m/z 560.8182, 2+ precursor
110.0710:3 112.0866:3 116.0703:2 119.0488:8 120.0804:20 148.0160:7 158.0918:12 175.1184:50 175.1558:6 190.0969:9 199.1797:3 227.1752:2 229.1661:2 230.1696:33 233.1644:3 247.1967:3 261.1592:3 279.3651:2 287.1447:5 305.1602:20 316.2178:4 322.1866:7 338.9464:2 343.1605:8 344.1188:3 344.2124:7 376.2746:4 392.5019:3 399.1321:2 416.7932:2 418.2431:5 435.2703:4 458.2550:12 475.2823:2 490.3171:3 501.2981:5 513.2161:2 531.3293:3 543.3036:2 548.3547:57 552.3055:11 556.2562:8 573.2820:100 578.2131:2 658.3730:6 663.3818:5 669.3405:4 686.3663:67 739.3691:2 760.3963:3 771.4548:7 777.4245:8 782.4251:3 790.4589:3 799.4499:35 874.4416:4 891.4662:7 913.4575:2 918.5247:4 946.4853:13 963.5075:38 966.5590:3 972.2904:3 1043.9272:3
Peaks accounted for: [(573.2820, "b3"), (686.3663, "b4"), (548.3547, "y4"), (175.1184, "y1"), (799.4499, "b5"), (230.1696, "tag ion"), (120.0804, "imm(F)"), (305.1602, "y2-NH3"), (458.2550, "b2"), (158.0918, "y1-NH3"), (552.3055, "p-NH3²⁺"), (556.2562, "b3-NH3"), (777.4245, "y6"), (343.1605, "internal NDL"), (771.4548, "a5"), (322.1866, "y2"), (344.2124, "b1"), (658.3730, "a4"), (663.3818, "y5"), (418.2431, "y3-NH3"), (435.2703, "y3"), (316.2178, "a1"), (669.3405, "b4-NH3"), (112.0866, "imm(R-NH3)"), (760.3963, "y6-NH3"), (782.4251, "b5-NH3"), (233.1644, "internal LF-CO"), (531.3293, "y4-NH3"), (261.1592, "internal LF"), (199.1797, "internal LL-CO"), (227.1752, "internal LL")]
Proposed sequence: (+229.16)-NNDLLFR
Confidence: confident, 99%
Other possibilities: none in contention
Formula: C47[13C]4H82N13[15N]O14
Monoisotopic mass: 1119.6239 Da
Error: -1.9 ppm
Bonds covered: 6 of 6
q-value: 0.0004
Measured neutral mass: 1119.622 Da
Order not shown by the fragments: none

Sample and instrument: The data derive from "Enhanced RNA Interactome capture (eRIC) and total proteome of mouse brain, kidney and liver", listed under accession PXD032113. Organism: Mus musculus. Experimental condition: strain: C57BL/6J; genotype: wild type. Peptides were generated by digestion with trypsin. Measurements were performed with Orbitrap Fusion Lumos as the instrument.